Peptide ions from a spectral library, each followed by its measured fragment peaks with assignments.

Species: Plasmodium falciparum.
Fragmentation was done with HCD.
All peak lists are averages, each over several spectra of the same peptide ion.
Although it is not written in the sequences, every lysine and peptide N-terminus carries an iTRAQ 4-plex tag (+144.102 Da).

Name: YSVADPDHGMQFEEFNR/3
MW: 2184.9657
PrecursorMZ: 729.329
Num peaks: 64
110.072 100 immonium H
127.087 12
129.103 11
136.076 35 immonium Y
145.109 36 whole tag
145.114 5
156.077 5
158.093 6 y1-NH3
159.092 12
159.113 6 int. SV-CO
175.120 27 y1
183.150 7
185.093 6 int. DP-CO
187.108 6 int. SV
195.077 8
195.088 14 int. HG
200.140 5
201.124 5
212.104 6
213.088 10 int. DP
225.099 6 int. DH-CO
228.135 8
228.183 9
244.094 5
251.104 5
253.094 9 int. DH
272.137 8 y2-NH3
277.119 5 int. FE
280.180 8 a1
289.164 5 y2
291.216 58
308.119 5
308.174 20 b1
322.153 6
338.111 11
350.148 16 int. PDH
362.254 17
389.159 5
395.207 17 b2
404.301 7
407.170 9 int. PDHG
436.232 16 y3
466.280 12 a3
476.265 9 b3-H2O
494.276 24 b3
501.247 7
515.245 11 b8^2
543.755 18 b9^2
565.275 13 y4
565.315 16 b4
647.789 18 y10^2
673.305 5 b11^2
681.344 27
694.318 13 y5
744.824 7 y12-H2O^2
753.829 15 y12^2
841.388 22 y6
892.421 15 b7
951.437 6 y7-H2O
952.423 9 y7-NH3
969.447 17 y7
1100.488 15 y8
1157.510 41 y9
1294.570 6 y10
Estimated probability: 0.99

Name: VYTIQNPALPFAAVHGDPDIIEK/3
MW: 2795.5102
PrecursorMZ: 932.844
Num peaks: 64
110.071 49 immonium H
136.075 36 immonium Y
141.102 10 int. PA-CO
145.108 58 whole tag
169.097 26 int. PA
175.118 15
183.149 13 int. LP-CO
195.087 11 int. HG
201.105 11
211.144 13 int. LP
212.102 22 int. NP
213.087 17 int. DP
214.118 21
216.182 19 a1
217.133 22 int. PF-CO
228.134 18
228.181 10
229.100 16
240.134 15
243.108 17 int. QN
244.177 34 b1
245.128 28 int. PF
250.118 10
282.181 10 int. PAL
283.139 17 int. NPA
285.155 13
291.214 100 y1
292.104 8
310.114 26 int. HGD
316.165 47 int. PFA
323.134 9
326.170 13 int. PDI
328.161 37
359.207 9
362.251 7
387.202 44 int. PFAA
392.262 14
394.171 10
402.246 16 y2-H2O
407.241 19 b2
420.257 46 y2
432.240 12
464.262 12
480.767 10
486.271 13 int. PFAAV
490.278 72 b3-H2O
491.225 20
508.289 47 b3
522.194 9
533.342 29 y3
551.777 10
584.310 15 y9^2
603.362 24 b4-H2O
621.373 23 b4
623.329 9 int. PFAAVH
646.425 29 y4
749.431 28 b5
795.375 11
858.504 69 y6
863.474 36 b6
936.575 22
1030.553 18 y8
1102.543 13
1168.615 7
Estimated probability: 0.99

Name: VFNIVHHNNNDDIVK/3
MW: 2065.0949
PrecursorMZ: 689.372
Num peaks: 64
110.071 18 immonium H
136.075 13
145.108 46 whole tag
246.193 7
275.125 8 int. HH
280.178 7
291.214 100 y1
308.172 21
390.283 58 y2
402.247 7
404.299 7
420.258 7
421.257 17
477.294 7 a3
480.295 6
482.284 7
490.278 44
503.367 57 y3
505.289 67 b3
508.289 28
510.353 7
526.298 14
539.306 8
546.301 9
553.304 24 b8^2
571.373 8
590.378 29 a4
597.801 7 y9-H2O^2
598.294 30 y9-NH3^2
606.306 7
606.807 81 y9^2
610.321 14 b9^2
618.373 94 b4
647.401 6
666.830 7 y10-NH3^2
666.908 14
667.345 8 b10^2
667.408 47
667.840 11 b10^2 iso1
668.403 10
671.351 9
675.336 26 y10^2
678.355 12
680.825 21
683.031 7
683.365 25 precursor-H2O^3
683.696 77 precursor-NH3^3
710.247 6
717.441 64 b5
724.864 14 b11^2
730.469 7
733.419 10 y5
735.417 11
773.862 8 b12-NH3^2
782.371 30 b12^2
806.451 8
826.508 11 a6
838.922 8 b13^2
847.463 16 y6
854.501 32 b6
911.969 21 y14^2
952.990 6
961.502 34 y7
1075.546 12 y8
Estimated probability: 0.99

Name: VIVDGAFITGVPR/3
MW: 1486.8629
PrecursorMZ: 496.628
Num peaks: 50
110.072 10
129.102 3
136.076 3
140.082 4
142.123 1
145.108 7 whole tag
147.113 2
158.093 4 y1-NH3
159.077 3 int. TG
173.129 1
175.119 10 y1
185.165 1
187.145 3 int. IT-CO
197.129 1 int. VP
212.140 4
213.124 2
215.140 5 int. IT
216.183 4 a1
230.151 3
233.165 9 int. FI-CO
244.178 17 b1
254.150 2 int. GVP
254.164 1 y2-H2O
255.146 42 y2-NH3
258.146 2 int. TGV
261.160 2 int. FI
265.159 2 y5^2
272.173 20 y2
291.216 8
329.268 3 a2
357.263 25 b2
362.209 1 int. FIT
371.241 5 y3
428.263 55 y4
456.332 17 b3
473.358 2
511.301 2 y5-H2O
529.311 100 y5
539.295 3
571.359 22 b4
624.385 4 y6-H2O
626.377 3
628.381 42 b5
642.395 24 y6
671.424 11 a6
697.414 4
699.418 57 b6
789.464 5 y7
818.492 5 a7
846.488 11 b7
Estimated probability: 0.99